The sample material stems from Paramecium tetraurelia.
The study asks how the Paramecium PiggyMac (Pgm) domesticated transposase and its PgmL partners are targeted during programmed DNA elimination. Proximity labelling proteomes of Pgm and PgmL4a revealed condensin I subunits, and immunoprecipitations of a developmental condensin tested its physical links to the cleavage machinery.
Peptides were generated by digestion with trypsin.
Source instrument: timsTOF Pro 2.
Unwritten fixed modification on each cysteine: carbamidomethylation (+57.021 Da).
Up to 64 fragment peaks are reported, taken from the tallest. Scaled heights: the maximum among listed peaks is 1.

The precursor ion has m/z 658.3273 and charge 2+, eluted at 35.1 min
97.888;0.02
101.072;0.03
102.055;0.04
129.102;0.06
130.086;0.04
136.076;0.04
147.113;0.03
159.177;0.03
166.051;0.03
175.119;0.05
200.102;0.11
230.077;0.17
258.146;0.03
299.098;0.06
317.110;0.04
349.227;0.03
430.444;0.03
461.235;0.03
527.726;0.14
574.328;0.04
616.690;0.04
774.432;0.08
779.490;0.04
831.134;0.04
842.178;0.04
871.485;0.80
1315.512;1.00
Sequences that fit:
1. DNSQPSLLGEQK, 99%
Modifications: none
Calculated mass: 1314.6416 Da
Mass error: -1.1 ppm
Bond coverage: 6 of 11
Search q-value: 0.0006
Protein match: HSF-type DNA-binding domain-containing protein (GSPATT00013959001, A0D662)
Residues: 222-233
Observed mass: 1314.640 Da
Order taken from the database: D1-N2, S6-L8, G9-Q11
Matched peaks:
97.888;0.02 (?)
101.072;0.03 (imm. Q)
102.055;0.04 (imm. E)
129.102;0.06 (y1-H2O)
130.086;0.04 (y1-NH3)
136.076;0.04 (?)
147.113;0.03 (y1)
159.177;0.03 (?)
166.051;0.03 (?)
175.119;0.05 (?)
200.102;0.11 (?)
230.077;0.17 (b2)
258.146;0.03 (y2-NH3)
299.098;0.06 (b3-H2O)
317.110;0.04 (b3)
349.227;0.03 (?)
430.444;0.03 (?)
461.235;0.03 (y4)
527.726;0.14 (?)
574.328;0.04 (?)
616.690;0.04 (?)
774.432;0.08 (y7)
779.490;0.04 (?)
831.134;0.04 (?)
842.178;0.04 (?)
871.485;0.80 (y8)
1315.512;1.00 (?)